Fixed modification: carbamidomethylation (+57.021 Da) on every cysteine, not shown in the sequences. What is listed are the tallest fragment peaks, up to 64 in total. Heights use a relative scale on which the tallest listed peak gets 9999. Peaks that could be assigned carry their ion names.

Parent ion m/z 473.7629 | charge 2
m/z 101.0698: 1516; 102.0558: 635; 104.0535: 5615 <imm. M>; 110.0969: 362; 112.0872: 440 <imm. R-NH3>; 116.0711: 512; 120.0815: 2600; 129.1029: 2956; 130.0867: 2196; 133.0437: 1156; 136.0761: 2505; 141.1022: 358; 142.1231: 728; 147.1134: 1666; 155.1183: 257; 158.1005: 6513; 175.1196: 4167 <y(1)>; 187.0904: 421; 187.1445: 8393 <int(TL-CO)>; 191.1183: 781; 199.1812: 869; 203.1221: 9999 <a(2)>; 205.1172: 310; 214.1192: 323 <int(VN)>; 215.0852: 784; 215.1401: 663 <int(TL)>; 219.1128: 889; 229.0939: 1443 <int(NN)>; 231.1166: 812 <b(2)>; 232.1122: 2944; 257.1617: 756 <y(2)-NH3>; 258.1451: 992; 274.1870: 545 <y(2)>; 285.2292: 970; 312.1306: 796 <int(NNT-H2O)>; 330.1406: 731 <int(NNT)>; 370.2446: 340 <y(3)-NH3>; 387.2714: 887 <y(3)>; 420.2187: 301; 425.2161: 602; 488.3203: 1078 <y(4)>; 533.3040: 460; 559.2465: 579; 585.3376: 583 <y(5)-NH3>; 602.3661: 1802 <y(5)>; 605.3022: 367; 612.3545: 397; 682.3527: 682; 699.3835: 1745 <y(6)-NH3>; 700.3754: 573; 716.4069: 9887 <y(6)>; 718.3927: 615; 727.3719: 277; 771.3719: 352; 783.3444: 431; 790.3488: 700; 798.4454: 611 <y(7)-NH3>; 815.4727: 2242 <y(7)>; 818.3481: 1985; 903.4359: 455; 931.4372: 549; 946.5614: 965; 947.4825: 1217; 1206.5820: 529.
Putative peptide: MVNNTLVR (prob. 99%)
PTMs: none
Theoretical neutral mass: 945.5066 Da
Backbone bonds with an ion: 7 of 7
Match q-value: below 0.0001

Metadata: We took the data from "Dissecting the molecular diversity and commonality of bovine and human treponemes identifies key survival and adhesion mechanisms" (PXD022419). Sample conditions: material: cell pellet. Protease: trypsin. Spectrometer: Q Exactive.